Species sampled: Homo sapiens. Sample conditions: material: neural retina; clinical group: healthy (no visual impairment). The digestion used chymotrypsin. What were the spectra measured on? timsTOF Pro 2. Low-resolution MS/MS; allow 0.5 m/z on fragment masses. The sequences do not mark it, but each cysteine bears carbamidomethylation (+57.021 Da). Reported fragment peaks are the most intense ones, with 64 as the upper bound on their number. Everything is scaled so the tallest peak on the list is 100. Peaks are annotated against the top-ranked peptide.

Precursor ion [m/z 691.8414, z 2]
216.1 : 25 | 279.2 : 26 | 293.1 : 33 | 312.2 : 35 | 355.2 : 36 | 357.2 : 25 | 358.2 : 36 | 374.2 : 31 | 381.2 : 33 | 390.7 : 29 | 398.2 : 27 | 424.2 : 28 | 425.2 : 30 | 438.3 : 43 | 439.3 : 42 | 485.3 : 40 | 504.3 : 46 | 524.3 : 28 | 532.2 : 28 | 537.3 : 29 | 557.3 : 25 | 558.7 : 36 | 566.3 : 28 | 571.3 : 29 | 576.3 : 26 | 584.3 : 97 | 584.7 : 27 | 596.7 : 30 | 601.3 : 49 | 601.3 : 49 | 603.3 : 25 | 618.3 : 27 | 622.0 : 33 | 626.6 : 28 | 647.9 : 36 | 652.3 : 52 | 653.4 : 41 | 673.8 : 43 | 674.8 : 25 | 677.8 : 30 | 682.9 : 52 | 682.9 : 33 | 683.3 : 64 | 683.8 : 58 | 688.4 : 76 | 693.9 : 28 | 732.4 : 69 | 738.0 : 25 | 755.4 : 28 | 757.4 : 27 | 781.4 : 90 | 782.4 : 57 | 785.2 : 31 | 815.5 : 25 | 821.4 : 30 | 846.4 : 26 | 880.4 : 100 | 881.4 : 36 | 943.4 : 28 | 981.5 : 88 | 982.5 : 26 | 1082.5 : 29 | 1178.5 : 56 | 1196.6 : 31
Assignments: y3 (438.3); y4 (537.3); y5 (652.3); y6 (781.4); y7 (880.4); y8 (981.5); y9 (1082.5); y10 (1196.6); b8 (846.4); b5-H2O (485.3); b6-H2O (584.3); a4 (374.2); precursor-H2O^2 (682.9); y6+i (782.4); y7+i (881.4); y8+i (982.5)
Rank 1: SVNTTVEDVKQY (99%)
Modifications: none; Elemental formula: C59H95N15O23; Precursor error: -3.1 ppm; Bonds covered: 8 of 11; Protein match: RNA-binding protein Musashi homolog 1 (MSI1, O43347); Location: 117-128; Measured neutral mass: 1381.668 Da